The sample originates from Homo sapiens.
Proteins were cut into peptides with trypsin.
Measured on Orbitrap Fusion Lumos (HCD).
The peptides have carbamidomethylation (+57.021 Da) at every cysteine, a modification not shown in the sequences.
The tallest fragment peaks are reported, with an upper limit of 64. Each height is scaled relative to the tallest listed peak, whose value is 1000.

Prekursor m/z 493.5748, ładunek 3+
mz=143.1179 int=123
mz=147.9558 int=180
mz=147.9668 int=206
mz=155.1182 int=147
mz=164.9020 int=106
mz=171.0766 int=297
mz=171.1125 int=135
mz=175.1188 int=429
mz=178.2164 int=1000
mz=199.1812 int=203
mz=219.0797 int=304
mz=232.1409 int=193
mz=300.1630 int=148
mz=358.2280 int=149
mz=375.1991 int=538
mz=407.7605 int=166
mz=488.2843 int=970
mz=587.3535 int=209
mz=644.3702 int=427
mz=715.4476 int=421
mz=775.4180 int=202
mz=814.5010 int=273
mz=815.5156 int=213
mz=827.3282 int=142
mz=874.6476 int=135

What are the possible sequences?
DMTK[GG]NMGVIAER
Assignment confidence: 99%

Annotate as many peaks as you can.
y4 488.2843
y3 375.1991
y1 175.1188
y6 644.3702
a2 219.0797
y5 587.3535
y7 775.4180

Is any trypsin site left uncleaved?
Missed sites: 0.

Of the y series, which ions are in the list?
y1, y3, y4, y5, y6 and y7.

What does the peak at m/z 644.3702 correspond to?
The annotation at m/z 644.3702 is y6, which stands for the last 6 residues (GVIAER), charge 1+.

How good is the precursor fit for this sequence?
Since the calculated m/z is 493.5745, the error works out to +0.6 ppm.